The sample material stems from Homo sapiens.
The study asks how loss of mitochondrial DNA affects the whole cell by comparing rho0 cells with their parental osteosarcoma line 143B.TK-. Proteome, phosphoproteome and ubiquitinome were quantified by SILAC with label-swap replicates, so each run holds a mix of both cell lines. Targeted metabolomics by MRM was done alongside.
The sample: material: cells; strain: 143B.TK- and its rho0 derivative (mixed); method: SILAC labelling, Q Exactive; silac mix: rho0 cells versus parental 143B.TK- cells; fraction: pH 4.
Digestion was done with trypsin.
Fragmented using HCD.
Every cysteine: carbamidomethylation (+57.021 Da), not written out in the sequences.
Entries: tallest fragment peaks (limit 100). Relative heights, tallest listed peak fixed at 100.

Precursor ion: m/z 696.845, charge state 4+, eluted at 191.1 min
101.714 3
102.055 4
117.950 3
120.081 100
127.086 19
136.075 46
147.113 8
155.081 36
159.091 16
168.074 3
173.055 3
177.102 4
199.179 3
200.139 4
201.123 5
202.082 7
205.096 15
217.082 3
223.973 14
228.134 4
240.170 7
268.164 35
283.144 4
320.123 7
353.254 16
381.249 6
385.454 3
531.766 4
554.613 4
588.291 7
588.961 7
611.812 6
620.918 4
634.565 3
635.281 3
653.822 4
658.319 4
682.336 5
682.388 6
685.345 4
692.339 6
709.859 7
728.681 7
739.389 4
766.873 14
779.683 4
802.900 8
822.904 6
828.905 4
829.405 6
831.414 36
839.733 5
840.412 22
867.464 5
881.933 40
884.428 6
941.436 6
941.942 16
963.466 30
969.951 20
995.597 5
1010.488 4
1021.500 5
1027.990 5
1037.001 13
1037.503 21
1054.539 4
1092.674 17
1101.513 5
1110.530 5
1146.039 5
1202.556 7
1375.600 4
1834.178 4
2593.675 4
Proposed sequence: GPLINSEFYTGWLDHWGQPHSTIK isolated at M+1 [90%]
Mods: none
Molecular formula: C130H183N33O36
Protein's organism: Homo sapiens
Order not shown by the fragments: N5-S6, L13-W16, G17-Q18, P19-I23
Assigned peaks: 147.113 y1, 682.388 y6, 228.134 y6 3+, 867.464 y8, 709.859 y12 2+, 802.900 y13 2+, 831.414 y14 2+, 554.613 y14 3+, 881.933 y15 2+, 588.291 y15 3+, 963.466 y16 2+, 1037.001 y17 2+, 1101.513 y18 2+, 682.336 y23 4+, 155.081 b2, 268.164 b3, 381.249 b4, 1021.500 b9, 822.904 y14-NH3 2+, 1027.990 y17-H2O 2+, 840.412 b8-H2O, 127.086 a2, 240.170 a3, 353.254 a4, 692.339 p-NH3 4+, 202.082 NS internal, 217.082 SE internal, 102.055 E immonium, 120.081 F immonium, 136.075 Y immonium, 159.091 W immonium, 1037.503 y17 2+ iso1